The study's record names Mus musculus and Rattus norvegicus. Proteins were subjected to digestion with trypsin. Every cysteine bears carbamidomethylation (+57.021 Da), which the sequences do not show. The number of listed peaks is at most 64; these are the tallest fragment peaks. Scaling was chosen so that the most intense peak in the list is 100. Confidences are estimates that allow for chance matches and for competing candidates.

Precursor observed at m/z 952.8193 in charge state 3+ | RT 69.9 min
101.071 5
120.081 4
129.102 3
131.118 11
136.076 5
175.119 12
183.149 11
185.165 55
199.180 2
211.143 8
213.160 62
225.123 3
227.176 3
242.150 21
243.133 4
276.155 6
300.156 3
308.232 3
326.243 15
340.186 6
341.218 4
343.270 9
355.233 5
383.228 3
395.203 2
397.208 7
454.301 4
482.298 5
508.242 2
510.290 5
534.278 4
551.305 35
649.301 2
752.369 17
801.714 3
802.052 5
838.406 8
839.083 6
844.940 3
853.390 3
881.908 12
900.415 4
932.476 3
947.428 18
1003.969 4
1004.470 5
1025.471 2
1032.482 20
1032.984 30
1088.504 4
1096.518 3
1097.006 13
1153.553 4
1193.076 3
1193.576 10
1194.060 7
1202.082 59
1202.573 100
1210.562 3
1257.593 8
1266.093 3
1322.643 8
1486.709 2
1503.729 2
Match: VILQPLEGIMGSDYINANYVDGYRR, secure
Mods: none
Mass error: +3.0 ppm
Matched intensity: 72%
Bond coverage: 13 of 24
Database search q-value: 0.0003
Precursor neutral mass: 2855.436 Da
Residues whose order the peaks leave open: V1-I2, S12-D13, Y14-D21, G22-R24
Annotated peaks: immonium Q 101.07, immonium Y 136.08, y1 175.12, internal PL-CO 183.15, a2 185.17, internal IL-CO 199.18, internal PL 211.14, b2 213.16, internal LE-H2O 225.12, internal IL 227.18, internal LQ 242.15, internal LE 243.13, y4 2+ 276.16, internal LEG 300.16, b3-H2O 308.23, b3 326.24, internal PLE 340.19, internal ILQ 355.23, internal PLEG 397.21, b4 454.30, internal PLEGI 510.29, y4-NH3 534.28, y4 551.31, y5-NH3 649.30, y12 2+ 752.37, y14 2+ 853.39, y15 2+ 881.91, y16 2+ 947.43, y17 2+ 1003.97, y17 2+ isotope 1004.47, y8-NH3 1025.47, y18 2+ 1032.48, y18 2+ isotope 1032.98, y9-NH3 1096.52, y19 2+ 1097.01, y20 2+ 1153.55, y21-H2O 2+ 1193.08, y21 2+ 1202.08, y10-NH3 1210.56, y22-NH3 2+ 1257.59, y22 2+ 1266.09, y23 2+ 1322.64, y12-NH3 1486.71, y12 1503.73